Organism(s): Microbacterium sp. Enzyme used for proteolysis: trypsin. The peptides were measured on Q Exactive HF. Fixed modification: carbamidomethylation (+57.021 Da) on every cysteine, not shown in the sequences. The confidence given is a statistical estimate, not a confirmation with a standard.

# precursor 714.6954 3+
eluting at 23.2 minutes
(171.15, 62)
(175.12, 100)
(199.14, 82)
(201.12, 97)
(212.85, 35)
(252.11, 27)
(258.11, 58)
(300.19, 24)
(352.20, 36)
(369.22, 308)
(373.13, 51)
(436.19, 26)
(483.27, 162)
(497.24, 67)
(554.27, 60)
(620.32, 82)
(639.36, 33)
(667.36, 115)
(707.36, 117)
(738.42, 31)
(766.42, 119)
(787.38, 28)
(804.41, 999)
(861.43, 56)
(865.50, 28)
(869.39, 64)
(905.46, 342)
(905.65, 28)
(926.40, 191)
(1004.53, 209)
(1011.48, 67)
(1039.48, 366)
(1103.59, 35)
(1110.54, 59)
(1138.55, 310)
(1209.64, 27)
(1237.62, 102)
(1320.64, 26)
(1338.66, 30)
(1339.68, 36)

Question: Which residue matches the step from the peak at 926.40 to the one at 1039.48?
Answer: That is a gap of 113.08, so it matches leucine or isoleucine (L/I) (residue mass 113.08).

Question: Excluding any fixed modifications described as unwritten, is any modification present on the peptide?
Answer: No, nothing to report.

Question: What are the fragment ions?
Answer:
- 804.41: y7
- 1039.48: b11
- 905.46: y8
- 1138.55: b12
- 369.22: y3
- 1004.53: y9
- 926.40: b10
- 483.27: y4
- 707.36: y6
- 1237.62: b13
- 175.12: y1
- 201.12: int VT
- 620.32: y5
- 199.14: int VV
- 497.24: int PGRAD
- 869.39: b9
- 171.15: int VV-CO
- 554.27: int PGRADG
- 258.11: b3
- 373.13: b4
- 1339.68: b14 13C
- 352.20: y3-NH3
- 1103.59: y10
- 1338.66: b14
- 787.38: y7-NH3
- 252.11: int HN
- 1320.64: b14-H2O
- 436.19: int PSHN
- 300.19: int VVT

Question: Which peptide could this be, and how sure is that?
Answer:
  AADDPGRADGIVVTPSHNPPR - very high

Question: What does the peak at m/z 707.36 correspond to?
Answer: m/z: 707.36 | Ion: y6 | Description: the last 6 residues (SHNPPR), charge 1+

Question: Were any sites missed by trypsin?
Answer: The enzyme failed to cut after R7, giving a count of 1.